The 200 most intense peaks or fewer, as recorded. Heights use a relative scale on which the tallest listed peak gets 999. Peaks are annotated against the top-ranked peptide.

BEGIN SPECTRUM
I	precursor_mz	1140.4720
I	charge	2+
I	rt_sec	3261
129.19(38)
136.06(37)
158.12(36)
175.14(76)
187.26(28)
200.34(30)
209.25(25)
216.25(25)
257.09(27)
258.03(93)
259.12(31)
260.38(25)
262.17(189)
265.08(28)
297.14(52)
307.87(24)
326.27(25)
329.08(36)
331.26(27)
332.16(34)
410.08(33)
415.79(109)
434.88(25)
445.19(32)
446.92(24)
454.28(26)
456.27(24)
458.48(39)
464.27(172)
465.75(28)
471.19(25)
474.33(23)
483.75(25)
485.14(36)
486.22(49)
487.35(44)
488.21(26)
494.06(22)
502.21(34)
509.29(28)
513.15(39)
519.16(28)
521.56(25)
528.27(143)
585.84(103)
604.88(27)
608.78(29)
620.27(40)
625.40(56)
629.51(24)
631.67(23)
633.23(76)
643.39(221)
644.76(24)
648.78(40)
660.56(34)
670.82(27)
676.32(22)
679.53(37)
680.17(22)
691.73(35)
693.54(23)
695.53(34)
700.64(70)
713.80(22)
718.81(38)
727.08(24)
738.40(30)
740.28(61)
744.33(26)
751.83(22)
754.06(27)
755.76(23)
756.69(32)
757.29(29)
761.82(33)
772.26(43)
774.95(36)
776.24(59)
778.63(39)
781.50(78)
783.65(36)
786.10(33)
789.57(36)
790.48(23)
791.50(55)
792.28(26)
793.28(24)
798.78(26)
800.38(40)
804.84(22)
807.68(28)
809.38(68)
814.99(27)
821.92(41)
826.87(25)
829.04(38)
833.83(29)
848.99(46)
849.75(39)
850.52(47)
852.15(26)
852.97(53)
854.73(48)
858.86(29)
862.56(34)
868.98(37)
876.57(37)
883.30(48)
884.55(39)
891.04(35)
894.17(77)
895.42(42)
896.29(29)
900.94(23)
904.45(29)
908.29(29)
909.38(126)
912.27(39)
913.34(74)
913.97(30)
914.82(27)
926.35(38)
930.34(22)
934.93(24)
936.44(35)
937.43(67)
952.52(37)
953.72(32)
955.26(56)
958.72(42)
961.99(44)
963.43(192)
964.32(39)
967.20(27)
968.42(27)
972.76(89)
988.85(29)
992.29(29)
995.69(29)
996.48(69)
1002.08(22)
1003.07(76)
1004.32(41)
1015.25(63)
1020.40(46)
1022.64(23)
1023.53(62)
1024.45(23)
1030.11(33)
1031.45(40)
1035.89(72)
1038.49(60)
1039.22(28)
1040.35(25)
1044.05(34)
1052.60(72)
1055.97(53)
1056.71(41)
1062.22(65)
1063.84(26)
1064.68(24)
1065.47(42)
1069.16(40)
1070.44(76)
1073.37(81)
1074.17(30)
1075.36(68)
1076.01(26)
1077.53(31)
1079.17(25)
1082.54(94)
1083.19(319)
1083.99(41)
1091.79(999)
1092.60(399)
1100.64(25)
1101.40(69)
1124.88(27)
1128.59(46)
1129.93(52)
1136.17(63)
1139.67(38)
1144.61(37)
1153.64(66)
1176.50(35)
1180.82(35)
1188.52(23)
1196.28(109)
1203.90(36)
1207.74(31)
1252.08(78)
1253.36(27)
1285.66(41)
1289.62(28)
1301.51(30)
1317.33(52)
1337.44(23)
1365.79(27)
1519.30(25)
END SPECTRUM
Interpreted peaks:
mz,ion
175.14,y1
258.03,b3
262.17,y2
486.22,b5
585.84,y9(2+)
633.23,y5
643.39,y10(2+)
909.38,y7-NH3
926.35,y7
1091.79,p-H3PO4(2+)
Rank 1: AADVENLS(ph)DDDEHRQNESR, 0.99
Formula: C85H135N30O42P
Precursor error: +9.1 ppm
Share of listed intensity explained: 19%
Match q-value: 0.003
From protein: Bud site selection protein 3 (BUD3, P25558)
Residues: 1068-1086
Taxon: Saccharomyces cerevisiae
Residues the ladder does not order: A1-D3, V4-E5, N6-D9, D11-E12, H13-R14, Q15-E17

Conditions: Sampled organism(s): Saccharomyces cerevisiae. Protease: trypsin. Recorded on Orbitrap Fusion Lumos. Fragment m/z values are accurate only to about 0.5.